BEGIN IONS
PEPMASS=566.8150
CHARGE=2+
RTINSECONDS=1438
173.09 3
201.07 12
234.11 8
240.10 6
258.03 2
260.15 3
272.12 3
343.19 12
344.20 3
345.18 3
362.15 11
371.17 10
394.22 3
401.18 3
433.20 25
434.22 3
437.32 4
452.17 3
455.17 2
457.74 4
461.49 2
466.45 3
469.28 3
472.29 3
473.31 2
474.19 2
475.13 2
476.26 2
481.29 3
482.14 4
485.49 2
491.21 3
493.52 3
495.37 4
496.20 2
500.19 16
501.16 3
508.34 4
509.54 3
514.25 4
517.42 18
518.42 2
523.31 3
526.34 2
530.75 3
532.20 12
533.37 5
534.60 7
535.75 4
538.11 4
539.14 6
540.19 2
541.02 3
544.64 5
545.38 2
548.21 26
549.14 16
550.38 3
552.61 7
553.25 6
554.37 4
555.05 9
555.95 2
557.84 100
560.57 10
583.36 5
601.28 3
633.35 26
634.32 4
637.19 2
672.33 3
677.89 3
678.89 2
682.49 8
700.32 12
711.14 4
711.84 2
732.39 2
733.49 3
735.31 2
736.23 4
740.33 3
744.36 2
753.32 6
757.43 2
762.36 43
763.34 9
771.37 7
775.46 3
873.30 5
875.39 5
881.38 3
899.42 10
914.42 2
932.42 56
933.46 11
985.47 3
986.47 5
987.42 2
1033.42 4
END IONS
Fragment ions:
a2	173.09
b2	201.07
y2	234.11
b3-H2O	240.10
b3	258.03
a4	343.19
y3	362.15
b4	371.17
y4	433.20
y4 13C	434.22
b5	500.19
b5 13C	501.16
y5-H2O	514.25
y10²⁺	517.42
y5	532.20
y5 13C	533.37
p-H2O²⁺	557.84
b6	601.28
y6	633.35
y6 13C	634.32
b7	700.32
y7-H2O	744.36
b8-H2O	753.32
y7	762.36
y7 13C	763.34
b8	771.37
y8	875.39
b9-H2O	881.38
b9	899.42
y9-H2O	914.42
y9	932.42
y9 13C	933.46
b10	986.47
b10 13C	987.42
y10	1033.42
Match: VTGLETVAQSK, very high
Monoisotopic mass: 1131.6136 Da
Precursor mass error: +1.7 ppm
Backbone bonds with an ion: 10 of 10
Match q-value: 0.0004
Neutral mass: 1131.615 Da
Specificity: one end was not made by the enzyme
Order not shown by the fragments: none

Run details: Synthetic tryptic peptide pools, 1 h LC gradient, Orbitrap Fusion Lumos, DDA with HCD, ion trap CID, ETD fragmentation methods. Peptide fragmentation: CID. Fragments were measured at unit resolution, so match them within 0.5 m/z. The sample consists of synthetic peptides.